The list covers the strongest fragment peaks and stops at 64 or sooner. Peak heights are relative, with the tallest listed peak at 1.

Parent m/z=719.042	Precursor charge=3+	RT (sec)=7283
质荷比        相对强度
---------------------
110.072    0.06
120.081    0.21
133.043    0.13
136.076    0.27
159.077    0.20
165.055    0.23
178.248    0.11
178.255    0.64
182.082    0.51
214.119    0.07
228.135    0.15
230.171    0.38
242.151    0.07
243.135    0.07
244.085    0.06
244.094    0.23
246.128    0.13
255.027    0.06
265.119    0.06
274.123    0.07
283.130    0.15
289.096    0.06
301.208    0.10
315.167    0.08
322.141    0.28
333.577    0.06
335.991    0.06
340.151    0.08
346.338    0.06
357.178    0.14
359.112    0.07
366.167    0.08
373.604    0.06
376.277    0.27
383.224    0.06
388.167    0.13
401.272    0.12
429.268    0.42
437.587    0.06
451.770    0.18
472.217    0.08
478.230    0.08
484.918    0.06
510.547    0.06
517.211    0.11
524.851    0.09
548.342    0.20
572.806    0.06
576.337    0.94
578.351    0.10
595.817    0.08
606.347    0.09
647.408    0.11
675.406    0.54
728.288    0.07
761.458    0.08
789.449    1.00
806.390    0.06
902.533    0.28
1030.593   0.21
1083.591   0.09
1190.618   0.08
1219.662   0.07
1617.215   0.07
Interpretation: (+229.16)-AGAFVNLQC(+57.02)LNEIGVGTY
Conf.: confident, 99%
Mods: a TMT 6/10/11-plex tag on the N-terminus and carbamidomethylation on C9
Monoisotopic mass: 2154.0982 Da
Cleavages seen: 11 of 17
From protein: NADH-quinone oxidoreductase subunit D (nuoD, Q24UB8)
Position in protein: 333-350
Taxon: Desulfitobacterium hafniense
Measured neutral mass: 2154.104 Da
Ion assignments: 182.082 (y1) | 283.130 (y2) | 340.151 (y3) | 301.208 (b1) | 429.268 (b3) | 576.337 (b4) | 675.406 (b5) | 789.449 (b6) | 902.533 (b7) | 1030.593 (b8) | 1190.618 (b9) | 265.119 (y2-18) | 322.141 (y3-18) | 478.230 (y5-18) | 401.272 (a3) | 548.342 (a4) | 647.408 (a5) | 761.458 (a6) | 159.077 (internal GT) | 214.119 (internal VN) | 228.135 (internal NL) | 242.151 (internal LQ) | 243.135 (internal EI) | 244.094 (internal NE) | 246.128 (internal C(+57.02)L-28) | 274.123 (internal C(+57.02)L) | 289.096 (internal QC(+57.02)) | 315.167 (internal GVGT) | 357.178 (internal LNE) | 388.167 (internal C(+57.02)LN) | 517.211 (internal C(+57.02)LNE) | 120.081 (imm(F)) | 133.043 (imm(C(cam))) | 136.076 (imm(Y)) | 230.171 (tag ion)

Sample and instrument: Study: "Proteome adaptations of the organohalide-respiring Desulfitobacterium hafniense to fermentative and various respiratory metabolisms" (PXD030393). The sample originates from Desulfitobacterium hafniense DCB-2. Conditions of this sample: strain: DCB-2; material: cells; extract: OFF-Gel peptide fraction; fraction: 01. The protein sample was treated with trypsin for digestion. Instrument and fragmentation method: Orbitrap Fusion Lumos, HCD.